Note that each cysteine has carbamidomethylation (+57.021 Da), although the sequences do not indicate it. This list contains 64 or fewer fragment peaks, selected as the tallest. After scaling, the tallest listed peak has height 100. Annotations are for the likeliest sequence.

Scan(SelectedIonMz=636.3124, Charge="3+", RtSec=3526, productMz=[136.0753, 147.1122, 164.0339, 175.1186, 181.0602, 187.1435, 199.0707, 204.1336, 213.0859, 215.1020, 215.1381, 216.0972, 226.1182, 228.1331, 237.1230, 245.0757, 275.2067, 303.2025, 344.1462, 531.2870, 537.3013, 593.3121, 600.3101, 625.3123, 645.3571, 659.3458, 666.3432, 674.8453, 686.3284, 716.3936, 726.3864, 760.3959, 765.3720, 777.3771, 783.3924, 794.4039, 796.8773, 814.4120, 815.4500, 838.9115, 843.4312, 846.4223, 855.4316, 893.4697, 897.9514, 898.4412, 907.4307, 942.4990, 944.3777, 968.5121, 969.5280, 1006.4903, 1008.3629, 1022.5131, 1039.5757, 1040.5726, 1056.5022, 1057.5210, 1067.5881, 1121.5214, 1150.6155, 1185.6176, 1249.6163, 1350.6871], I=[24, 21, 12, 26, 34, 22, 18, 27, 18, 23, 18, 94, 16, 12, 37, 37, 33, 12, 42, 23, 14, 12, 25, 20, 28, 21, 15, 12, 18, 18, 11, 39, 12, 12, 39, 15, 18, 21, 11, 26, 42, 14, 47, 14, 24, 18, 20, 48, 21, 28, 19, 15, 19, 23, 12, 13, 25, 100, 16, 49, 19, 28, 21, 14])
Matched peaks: y1 +R at 175.1186, y4 +NIE at 531.2870, y5 +Q at 659.3458, y6 +T at 760.3959, y7 +M[+15.9949] at 907.4307, y8 +V at 1006.4903, y9 +D at 1121.5214, y10 +K at 1249.6163, y10++ at 625.3123, y11++ +V at 674.8453, y13++ +DE at 796.8773, y14++ +V at 846.4223, b2 +SQ at 216.0972, y7-CH4SO at 843.4312, y8-CH4SO at 942.4990, y9-CH4SO at 1057.5210, y10-CH4SO at 1185.6176, y10-CH4SO++ at 593.3121, y14-CH4SO++ at 814.4120, b2-NH3 at 199.0707, int(VDE) at 344.1462
Call: SQVDEVKDVM[+15.9949]TQNIER - near certain, 99%
Modified residues: oxidation on M10 | Elemental formula: C77H131N23O31S | Calculated mass: 1905.9102 Da | Precursor error: +2.7 ppm | Matched intensity: 43% | Protein's organism: Mytilus edulis | Residues whose order the peaks leave open: S1-Q2, D4-E5, N13-E15

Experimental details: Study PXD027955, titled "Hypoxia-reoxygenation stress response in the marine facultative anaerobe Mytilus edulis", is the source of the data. Biological source: Mytilus edulis. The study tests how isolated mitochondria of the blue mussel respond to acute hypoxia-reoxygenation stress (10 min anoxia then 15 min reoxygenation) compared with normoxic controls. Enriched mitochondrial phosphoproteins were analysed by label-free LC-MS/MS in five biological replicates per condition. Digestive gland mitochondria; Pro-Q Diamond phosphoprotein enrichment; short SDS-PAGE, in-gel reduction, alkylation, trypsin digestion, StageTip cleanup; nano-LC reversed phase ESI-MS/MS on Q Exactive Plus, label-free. Sample details: material: digestive gland mitochondria; extract: phosphoprotein enrichment; treatment: hypoxia-reoxygenation (10 min anoxia, 15 min reoxygenation). Proteolytic enzyme: trypsin.